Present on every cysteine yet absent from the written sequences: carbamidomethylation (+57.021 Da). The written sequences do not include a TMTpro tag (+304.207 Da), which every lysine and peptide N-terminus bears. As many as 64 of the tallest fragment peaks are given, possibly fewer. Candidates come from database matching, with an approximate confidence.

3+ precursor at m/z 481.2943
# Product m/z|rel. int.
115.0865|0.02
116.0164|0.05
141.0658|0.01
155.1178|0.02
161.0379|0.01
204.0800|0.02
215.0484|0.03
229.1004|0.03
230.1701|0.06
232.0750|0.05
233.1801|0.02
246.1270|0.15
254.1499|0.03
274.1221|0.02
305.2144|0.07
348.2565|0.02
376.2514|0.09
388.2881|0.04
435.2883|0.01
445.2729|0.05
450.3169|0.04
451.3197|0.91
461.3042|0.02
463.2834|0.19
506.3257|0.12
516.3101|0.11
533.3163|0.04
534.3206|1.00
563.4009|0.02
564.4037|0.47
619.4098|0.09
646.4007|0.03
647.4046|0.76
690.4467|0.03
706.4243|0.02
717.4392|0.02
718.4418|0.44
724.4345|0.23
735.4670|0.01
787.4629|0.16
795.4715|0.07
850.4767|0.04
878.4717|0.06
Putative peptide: ASALACLK
Confidence in the match: 0.99
Elemental formula: C51[13C]14H114N12[15N]4O17S | Explained intensity: 89% | Bond coverage: 7 of 7 | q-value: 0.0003 | Observed mass: 1440.861 Da | Stretches of unproven order: none
Fragment matches: 451.32 y1 | 564.40 y2 | 724.43 y3 | 795.47 y4 | 376.25 b1 | 463.28 b2 | 534.32 b3 | 647.40 b4 | 718.44 b5 | 878.47 b6 | 706.42 y3-H2O | 445.27 b2-H2O | 516.31 b3-H2O | 348.26 a1 | 435.29 a2 | 506.33 a3 | 619.41 a4 | 690.45 a5 | 850.48 a6 | 204.08 AC-CO internal | 232.08 AC internal | 246.13 CL-CO internal | 274.12 CL internal | 305.21 tag ion

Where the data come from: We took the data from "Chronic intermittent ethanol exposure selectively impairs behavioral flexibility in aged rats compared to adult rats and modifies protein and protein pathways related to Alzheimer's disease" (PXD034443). Sample from Rattus norvegicus. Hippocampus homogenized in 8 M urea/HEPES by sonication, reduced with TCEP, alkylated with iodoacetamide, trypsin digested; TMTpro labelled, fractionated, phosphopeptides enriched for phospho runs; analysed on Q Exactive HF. Experimental condition: material: hippocampus; time: young adult (8 weeks old at start); tmt mix: ethanol gavage and water gavage rats; fraction: 15. Cleavage enzyme: trypsin. Measured on Q Exactive HF.